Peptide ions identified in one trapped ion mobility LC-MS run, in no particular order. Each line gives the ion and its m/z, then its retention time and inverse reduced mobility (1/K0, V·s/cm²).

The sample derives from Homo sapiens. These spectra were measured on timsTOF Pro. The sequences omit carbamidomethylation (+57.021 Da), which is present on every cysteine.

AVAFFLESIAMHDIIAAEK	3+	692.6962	100.3	0.868
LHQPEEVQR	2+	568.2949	17.3	0.870
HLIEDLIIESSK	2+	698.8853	63.2	1.024
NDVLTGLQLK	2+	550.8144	57.8	0.881
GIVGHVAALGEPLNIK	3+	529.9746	60.7	0.842
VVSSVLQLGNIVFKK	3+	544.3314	76.7	0.885
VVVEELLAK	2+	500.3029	55.9	0.840
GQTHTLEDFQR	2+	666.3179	28.5	0.966
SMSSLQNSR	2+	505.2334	17.2	0.831
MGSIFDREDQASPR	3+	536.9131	38.5	0.832
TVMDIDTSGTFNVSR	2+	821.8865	60.6	1.059
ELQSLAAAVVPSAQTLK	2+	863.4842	71.1	1.099
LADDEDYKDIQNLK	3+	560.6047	44.7	0.848
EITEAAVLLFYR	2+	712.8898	86.1	1.062
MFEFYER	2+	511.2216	53.8	0.855
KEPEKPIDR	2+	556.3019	2.2	0.846
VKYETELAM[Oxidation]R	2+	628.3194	27.3	0.959
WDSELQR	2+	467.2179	30.0	0.807
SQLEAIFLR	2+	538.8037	65.9	0.884
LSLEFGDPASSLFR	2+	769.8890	88.2	1.018
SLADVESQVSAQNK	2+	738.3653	42.7	0.995
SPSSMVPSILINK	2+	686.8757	65.9	0.962
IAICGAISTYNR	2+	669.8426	49.3	0.955